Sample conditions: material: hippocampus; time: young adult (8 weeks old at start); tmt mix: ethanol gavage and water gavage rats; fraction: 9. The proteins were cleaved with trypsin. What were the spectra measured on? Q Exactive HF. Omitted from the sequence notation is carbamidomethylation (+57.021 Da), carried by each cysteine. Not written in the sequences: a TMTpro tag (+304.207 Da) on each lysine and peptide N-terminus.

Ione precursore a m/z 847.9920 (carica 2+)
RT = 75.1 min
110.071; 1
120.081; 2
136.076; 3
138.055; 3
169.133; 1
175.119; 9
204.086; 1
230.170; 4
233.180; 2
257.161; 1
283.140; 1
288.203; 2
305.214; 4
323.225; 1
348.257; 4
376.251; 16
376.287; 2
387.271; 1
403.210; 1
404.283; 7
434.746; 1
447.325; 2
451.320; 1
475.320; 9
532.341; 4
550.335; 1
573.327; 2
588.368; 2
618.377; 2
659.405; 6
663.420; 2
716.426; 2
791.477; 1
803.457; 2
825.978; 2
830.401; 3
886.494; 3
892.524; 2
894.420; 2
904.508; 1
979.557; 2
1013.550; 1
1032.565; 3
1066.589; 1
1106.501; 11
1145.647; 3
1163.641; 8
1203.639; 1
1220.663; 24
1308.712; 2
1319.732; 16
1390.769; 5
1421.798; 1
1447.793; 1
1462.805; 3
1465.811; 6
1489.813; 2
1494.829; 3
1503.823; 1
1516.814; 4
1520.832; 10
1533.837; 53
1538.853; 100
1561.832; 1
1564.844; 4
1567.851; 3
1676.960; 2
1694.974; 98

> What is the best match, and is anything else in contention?
AVGPSSTQLYLVR
ID confidence: confident

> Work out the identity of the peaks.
{"1694.974": "precursor", "1220.663": "y11", "1319.732": "y12", "376.251": "b1", "175.119": "y1", "475.320": "b2", "1163.641": "y10", "348.257": "a1", "532.341": "b3", "305.214": "tag ion", "1032.565": "b8", "136.076": "imm. Y", "1145.647": "b9", "886.494": "b7-H2O", "1308.712": "b10", "803.457": "b6", "447.325": "a2", "979.557": "y8", "716.426": "b5", "663.420": "y5", "892.524": "y7", "1066.589": "y9", "1421.798": "b11", "904.508": "b7", "791.477": "y6", "387.271": "y3", "257.161": "y2-NH3", "550.335": "y4", "1203.639": "y11-NH3"}